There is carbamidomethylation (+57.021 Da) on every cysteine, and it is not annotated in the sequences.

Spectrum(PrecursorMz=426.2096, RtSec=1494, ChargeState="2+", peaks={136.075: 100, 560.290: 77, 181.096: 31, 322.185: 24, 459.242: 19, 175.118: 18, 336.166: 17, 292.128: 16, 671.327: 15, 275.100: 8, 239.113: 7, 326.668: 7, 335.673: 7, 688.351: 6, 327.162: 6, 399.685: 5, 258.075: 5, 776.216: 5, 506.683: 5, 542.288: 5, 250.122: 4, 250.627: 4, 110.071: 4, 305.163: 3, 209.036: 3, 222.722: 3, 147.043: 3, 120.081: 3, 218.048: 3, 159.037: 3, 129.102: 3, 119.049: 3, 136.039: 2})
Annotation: 175.12 -> y1 | 322.19 -> y2 | 459.24 -> y3 | 560.29 -> y4 | 688.35 -> y5 | 292.13 -> b2 | 671.33 -> y5-NH3 | 335.67 -> y5-H2O²⁺ | 336.17 -> y5-NH3²⁺ | 275.10 -> b2-NH3 | 239.11 -> internal-TH | 110.07 -> H immonium | 120.08 -> F immonium | 136.08 -> Y immonium
First choice: YQTHFR (0.99)
PTMs: none; Calculated monoisotopic mass: 850.4086 Da; Mass error: -4.6 ppm; Share of listed intensity explained: 76%; Protein: Transmembrane emp24 domain-containing protein 7 (TMED7, Q9Y3B3); Location: 164-169; Taxon: Homo sapiens; Residues the ladder does not order: none

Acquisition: Sample: Homo sapiens. The peptide ions were fragmented by HCD.